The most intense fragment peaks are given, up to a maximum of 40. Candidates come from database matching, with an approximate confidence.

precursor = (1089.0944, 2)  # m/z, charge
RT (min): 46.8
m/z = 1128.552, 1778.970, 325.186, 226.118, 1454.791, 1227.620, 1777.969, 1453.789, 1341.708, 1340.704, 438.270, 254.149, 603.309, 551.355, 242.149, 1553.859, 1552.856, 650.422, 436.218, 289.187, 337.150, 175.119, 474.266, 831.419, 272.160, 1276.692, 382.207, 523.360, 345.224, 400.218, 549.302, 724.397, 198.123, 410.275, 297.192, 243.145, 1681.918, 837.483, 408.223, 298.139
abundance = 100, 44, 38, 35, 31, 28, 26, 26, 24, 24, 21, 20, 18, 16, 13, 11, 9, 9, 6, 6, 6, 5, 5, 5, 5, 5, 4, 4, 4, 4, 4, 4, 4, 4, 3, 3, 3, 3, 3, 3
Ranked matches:
1) GTLQPQVLLVPAEIDEEVAR: near certain
Chemical formula: C96H161N25O32
Precursor mass error: +0.1 ppm
Intensity explained: 92%
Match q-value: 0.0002
Source protein: Adenosylhomocysteinase (ahcY, B5Y6W7)
Position in protein: 369-388
Protein's organism: Coprothermobacter proteolyticus
Neutral mass: 2176.174 Da
Fragment assignments: y1 = 175.119; int. QP-CO = 198.123; int. QP = 226.118; int. LQ = 242.149; b3-H2O = 254.149; b3 = 272.160; int. PAE = 298.139; int. PQV = 325.186; y3 = 345.224; b4-H2O = 382.207; b4 = 400.218; int. PQVL = 438.270; y4 = 474.266; int. PQVLL = 551.355; y5 = 603.309; int. PQVLLV = 650.422; b7 = 724.397; y7 = 831.419; b8 = 837.483; y10 = 1128.552; y11 = 1227.620; y12 = 1340.704; y12 isotope = 1341.708; y13 = 1453.789; y13 isotope = 1454.791; y14 = 1552.856; y14 isotope = 1553.859; y16 = 1777.969; y16 isotope = 1778.970

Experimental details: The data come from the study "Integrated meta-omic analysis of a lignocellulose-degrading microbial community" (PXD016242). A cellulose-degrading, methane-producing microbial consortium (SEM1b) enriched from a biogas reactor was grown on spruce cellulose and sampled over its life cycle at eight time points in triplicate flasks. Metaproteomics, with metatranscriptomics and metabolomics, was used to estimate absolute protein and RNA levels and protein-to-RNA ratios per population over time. Conditions of this sample: organism: SEM1b microbial consortium (Ruminiclostridium thermocellum, Coprothermobacter proteolyticus, Methanothermobacter thermautotrophicus and others); material: cells from culture; medium: spruce cellulose medium; time: 13 h. The proteins underwent trypsin digestion. Instrument = Q Exactive; fragmentation = HCD.